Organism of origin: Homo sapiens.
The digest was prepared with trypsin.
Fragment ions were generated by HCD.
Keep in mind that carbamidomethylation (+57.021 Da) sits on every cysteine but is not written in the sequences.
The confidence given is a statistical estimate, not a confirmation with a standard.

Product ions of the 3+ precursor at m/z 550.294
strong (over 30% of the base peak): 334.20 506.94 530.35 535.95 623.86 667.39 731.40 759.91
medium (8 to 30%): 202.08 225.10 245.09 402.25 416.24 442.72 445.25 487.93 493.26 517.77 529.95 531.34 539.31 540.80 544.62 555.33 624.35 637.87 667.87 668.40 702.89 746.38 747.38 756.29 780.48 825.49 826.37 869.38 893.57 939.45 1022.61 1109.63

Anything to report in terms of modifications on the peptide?
Yes, namely carbamylation on the N-terminus.

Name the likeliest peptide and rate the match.
(carb)-SGGASHSELIHNLRK
Assignment confidence: 0.99

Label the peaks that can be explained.
SH internal 225.10
b3 245.09
y5++ 334.20
y13+++ 487.93
y14+++ 506.94
y4 530.35
precursor-NH3+++ 544.62
y9++ 555.33
y10++ 623.86
y12++ 702.89
y13++ 731.40
b8 756.29
y14++ 759.91
y6 780.48
b9 869.38
y7 893.57
y8 1022.61
y9 1109.63